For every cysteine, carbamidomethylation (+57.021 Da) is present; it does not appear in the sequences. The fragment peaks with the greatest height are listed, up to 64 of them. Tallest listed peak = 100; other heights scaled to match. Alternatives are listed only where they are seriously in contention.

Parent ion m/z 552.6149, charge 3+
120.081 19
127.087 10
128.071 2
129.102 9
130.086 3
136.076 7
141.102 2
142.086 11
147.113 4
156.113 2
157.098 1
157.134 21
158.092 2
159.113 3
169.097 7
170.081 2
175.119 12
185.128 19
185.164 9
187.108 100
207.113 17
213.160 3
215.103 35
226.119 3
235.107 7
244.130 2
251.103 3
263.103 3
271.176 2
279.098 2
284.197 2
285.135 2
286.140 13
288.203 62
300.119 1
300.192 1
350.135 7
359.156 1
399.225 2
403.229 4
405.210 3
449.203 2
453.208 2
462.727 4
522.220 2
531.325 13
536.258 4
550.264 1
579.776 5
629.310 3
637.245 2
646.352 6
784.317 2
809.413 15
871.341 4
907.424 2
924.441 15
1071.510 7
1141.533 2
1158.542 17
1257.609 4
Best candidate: DVALVSFDYDKDLR
Assignment confidence: 0.99
Chemical formula: C74H114N18O25
Calculated monoisotopic mass: 1654.8203 Da
Mass error: +1.6 ppm
Explained intensity: 86%
Bond coverage: 12 of 13
Residues whose order the peaks leave open: D1-V2
Explained peaks: 120.081 -> F immonium, 136.076 -> Y immonium, 157.134 -> int. AL-CO, 158.092 -> y1-NH3, 175.119 -> y1, 185.128 -> int. AL, 185.164 -> int. LV-CO, 187.108 -> a2, 207.113 -> int. SF-CO, 213.160 -> int. LV, 215.103 -> b2, 235.107 -> int. SF, 244.130 -> int. DK, 251.103 -> int. DY-CO, 263.103 -> int. FD, 271.176 -> y2-NH3, 279.098 -> int. DY, 284.197 -> int. VAL, 286.140 -> b3, 288.203 -> y2, 300.192 -> int. LVS, 350.135 -> int. SFD, 359.156 -> int. DKD, 399.225 -> b4, 403.229 -> y3, 405.210 -> y6(2+), 449.203 -> int. VSFD, 462.727 -> y7(2+), 522.220 -> int. DYDK, 531.325 -> y4, 536.258 -> y8(2+), 579.776 -> y9(2+), 629.310 -> y10(2+), 646.352 -> y5, 809.413 -> y6, 924.441 -> y7, 1071.510 -> y8, 1158.542 -> y9, 1257.609 -> y10

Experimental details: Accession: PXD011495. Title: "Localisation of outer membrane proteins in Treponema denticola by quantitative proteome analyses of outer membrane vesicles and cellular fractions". Sample source (organism): Treponema denticola ATCC 35405. Sample details: strain: ATCC 35405. enzyme=trypsin. Analysis was carried out on Q Exactive.